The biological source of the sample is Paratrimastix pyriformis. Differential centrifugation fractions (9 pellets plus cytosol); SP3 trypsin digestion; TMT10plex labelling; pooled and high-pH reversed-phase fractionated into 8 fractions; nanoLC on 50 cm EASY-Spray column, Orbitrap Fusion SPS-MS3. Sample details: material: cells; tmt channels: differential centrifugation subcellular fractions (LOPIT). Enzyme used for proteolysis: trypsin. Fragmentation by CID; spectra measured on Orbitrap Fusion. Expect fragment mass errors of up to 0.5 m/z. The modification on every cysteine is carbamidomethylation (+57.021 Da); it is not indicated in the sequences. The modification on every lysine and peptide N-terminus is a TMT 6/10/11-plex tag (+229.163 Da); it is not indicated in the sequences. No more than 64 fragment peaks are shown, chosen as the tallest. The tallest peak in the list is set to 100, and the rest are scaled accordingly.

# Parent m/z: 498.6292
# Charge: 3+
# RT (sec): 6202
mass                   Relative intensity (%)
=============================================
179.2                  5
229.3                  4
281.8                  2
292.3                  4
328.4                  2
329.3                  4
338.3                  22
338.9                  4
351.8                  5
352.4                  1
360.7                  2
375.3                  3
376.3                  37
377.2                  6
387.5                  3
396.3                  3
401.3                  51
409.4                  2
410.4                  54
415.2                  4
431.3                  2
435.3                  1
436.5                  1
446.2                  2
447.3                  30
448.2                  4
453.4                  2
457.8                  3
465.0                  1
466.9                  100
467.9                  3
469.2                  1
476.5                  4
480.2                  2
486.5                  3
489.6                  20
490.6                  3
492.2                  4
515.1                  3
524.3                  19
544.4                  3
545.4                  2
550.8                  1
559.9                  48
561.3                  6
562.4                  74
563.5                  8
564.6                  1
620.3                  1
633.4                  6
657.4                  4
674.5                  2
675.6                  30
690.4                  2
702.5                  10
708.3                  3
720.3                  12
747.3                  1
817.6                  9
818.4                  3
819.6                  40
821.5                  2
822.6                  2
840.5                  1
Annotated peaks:
y1 376.3
y2 447.3
y4 675.6
y4^2+ 338.3
b2 415.2
b4 633.4
b5 720.3
b5^2+ 360.7
b6 819.6
b6^2+ 410.4
b8^2+ 524.3
b9^2+ 559.9
y4-H2O 657.4
b5-H2O 702.5
b5-H2O^2+ 351.8
b6-H2O^2+ 401.3
y7^2+ or b7^2+ 466.9
y3 or b3 562.4
y1 iso1 377.2
y2 iso1 448.2
Candidate sequences:
#1 NAFASVIDAK: 99%
Chemical formula: C62[13C]8H114N14[15N]2O19 | Calculated monoisotopic mass: 1492.8655 Da | Error: +0.2 ppm | Intensity explained: 80% | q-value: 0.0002 | Protein match: Glycosyl group 1 family protein (PAPYR_8754, A0ABQ8UA14) | Neutral mass: 1492.866 Da